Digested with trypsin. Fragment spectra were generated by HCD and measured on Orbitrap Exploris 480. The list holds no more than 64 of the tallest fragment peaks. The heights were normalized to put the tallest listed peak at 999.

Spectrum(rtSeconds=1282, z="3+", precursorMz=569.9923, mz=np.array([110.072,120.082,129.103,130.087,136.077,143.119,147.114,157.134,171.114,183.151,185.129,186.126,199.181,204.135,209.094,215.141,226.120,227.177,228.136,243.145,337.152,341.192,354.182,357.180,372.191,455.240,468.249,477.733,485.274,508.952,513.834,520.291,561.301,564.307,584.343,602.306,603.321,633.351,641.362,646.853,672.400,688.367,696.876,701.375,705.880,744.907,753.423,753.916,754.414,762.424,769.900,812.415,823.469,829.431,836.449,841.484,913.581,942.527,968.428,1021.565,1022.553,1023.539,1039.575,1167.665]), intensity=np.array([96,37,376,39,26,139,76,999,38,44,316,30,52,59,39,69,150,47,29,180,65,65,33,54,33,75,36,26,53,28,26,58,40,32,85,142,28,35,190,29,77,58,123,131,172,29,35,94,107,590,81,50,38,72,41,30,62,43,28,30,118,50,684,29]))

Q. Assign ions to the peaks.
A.
m/z 110.072: imm. H
m/z 120.082: imm. F
m/z 129.103: y1-H2O
m/z 130.087: y1-NH3
m/z 147.114: y1
m/z 157.134: a2
m/z 185.129: b2
m/z 186.126: y2-H2O
m/z 199.181: internal IL-CO
m/z 204.135: y2
m/z 227.177: internal IL
m/z 228.136: internal QV
m/z 243.145: internal NK
m/z 341.192: y3
m/z 354.182: internal ENK-H2O
m/z 357.180: internal LEN
m/z 372.191: internal ENK
m/z 455.240: y4
m/z 485.274: internal LENK
m/z 520.291: y9^2+
m/z 584.343: y10^2+
m/z 602.306: y5
m/z 641.362: y11^2+
m/z 696.876: y12-H2O^2+
m/z 701.375: y6
m/z 705.880: y12^2+
m/z 753.423: y13-H2O^2+
m/z 753.916: y13-NH3^2+
m/z 754.414: y13-NH3^2+ isotope
m/z 762.424: y13^2+
m/z 812.415: y7-NH3
m/z 829.431: y7
m/z 942.527: y8
m/z 1022.553: y9-NH3
m/z 1039.575: y9
m/z 1167.665: y10

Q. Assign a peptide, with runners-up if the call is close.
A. AILENKPIQVFNHGK
Certainty: firm

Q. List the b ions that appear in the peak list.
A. b2.

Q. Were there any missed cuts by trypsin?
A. Missed cleavages: none.

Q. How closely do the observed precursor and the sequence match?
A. The calculated value is m/z 569.9895, and the resulting error is +4.8 ppm.